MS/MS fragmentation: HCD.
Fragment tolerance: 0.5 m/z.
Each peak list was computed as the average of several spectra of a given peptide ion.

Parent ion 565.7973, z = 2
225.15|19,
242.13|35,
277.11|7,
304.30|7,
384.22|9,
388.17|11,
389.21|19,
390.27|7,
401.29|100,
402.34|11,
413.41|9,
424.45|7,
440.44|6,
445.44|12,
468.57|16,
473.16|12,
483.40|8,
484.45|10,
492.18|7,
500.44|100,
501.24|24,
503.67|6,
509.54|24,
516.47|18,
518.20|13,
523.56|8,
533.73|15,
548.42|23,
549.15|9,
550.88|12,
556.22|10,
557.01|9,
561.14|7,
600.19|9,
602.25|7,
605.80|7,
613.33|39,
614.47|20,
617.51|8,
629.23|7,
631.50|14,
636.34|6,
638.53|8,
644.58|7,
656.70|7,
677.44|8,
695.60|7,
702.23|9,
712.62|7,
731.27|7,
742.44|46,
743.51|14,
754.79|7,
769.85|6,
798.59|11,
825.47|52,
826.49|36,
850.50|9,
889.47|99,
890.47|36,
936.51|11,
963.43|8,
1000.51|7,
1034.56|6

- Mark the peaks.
  y2+ +ER = 304.30 | y3+ +P = 401.29 | y4+ +V = 500.44 | y5+ +L = 613.33 | y6+ +E = 742.44 | y7+ +M(ox) = 889.47 | y7++ = 445.44 | y8++ +Q = 509.54 | b2+ +LQ = 242.13 | b3+ +M(ox) = 389.21 | b4+ +E = 518.20 | y3-NH3+ = 384.22 | y8-NH3+ = 1000.51 | b2-NH3+ = 225.15 | b3+ isotope = 390.27 | y3+ isotope = 402.34 | y5+ isotope = 614.47 | y6+ isotope = 743.51 | y7+ isotope = 890.47

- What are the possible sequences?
  LQM(ox)ELVPER [almost certain]

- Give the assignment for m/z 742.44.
  What appears at m/z 742.44 is y6+, namely the last 6 residues (ELVPER), charge 1+.

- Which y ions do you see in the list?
  y2, y3, y4, y5, y6, y7 and y8.